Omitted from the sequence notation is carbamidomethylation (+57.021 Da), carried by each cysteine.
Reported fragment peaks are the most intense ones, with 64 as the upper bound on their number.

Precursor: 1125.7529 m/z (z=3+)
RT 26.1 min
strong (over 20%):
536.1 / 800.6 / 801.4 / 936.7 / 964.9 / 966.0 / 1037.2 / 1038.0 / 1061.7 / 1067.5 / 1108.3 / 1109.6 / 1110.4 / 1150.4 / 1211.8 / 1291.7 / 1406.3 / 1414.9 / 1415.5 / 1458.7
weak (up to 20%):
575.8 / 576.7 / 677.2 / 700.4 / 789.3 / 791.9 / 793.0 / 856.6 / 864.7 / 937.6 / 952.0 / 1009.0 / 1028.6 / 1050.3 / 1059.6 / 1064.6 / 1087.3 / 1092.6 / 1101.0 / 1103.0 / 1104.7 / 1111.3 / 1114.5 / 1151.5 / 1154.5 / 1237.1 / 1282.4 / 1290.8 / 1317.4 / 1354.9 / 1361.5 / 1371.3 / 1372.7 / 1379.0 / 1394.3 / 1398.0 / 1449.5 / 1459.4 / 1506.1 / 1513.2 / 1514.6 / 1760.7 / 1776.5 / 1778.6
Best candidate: TGSSQSSCCGQYGSGGSQSCSN(deam)GQHEYGSCGR
How sure: less likely, 35%
Precursor neutral mass: 3374.237 Da
What each peak is: y5 536.1, y10^2 575.8, y14^2 800.6, y17^2 936.7, y18^2 964.9, y20^2 1037.2, y21-H2O^2 1109.6, y10 1150.4, y10 iso1 1151.5, y25^2 1371.3, y26^2 1414.9, y28-H2O^2 1513.2, b18 1776.5

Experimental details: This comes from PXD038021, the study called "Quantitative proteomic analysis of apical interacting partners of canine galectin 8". The material is from Canis lupus familiaris. Experimental condition: treatment: GST-galectin 8 pull-down; extract: apical biotinylation and two-step affinity purification. Proteolysis was carried out with trypsin. Instrument: LTQ Orbitrap Elite (fragmentation by CID). The fragment scans are low resolution (about ±0.5 m/z).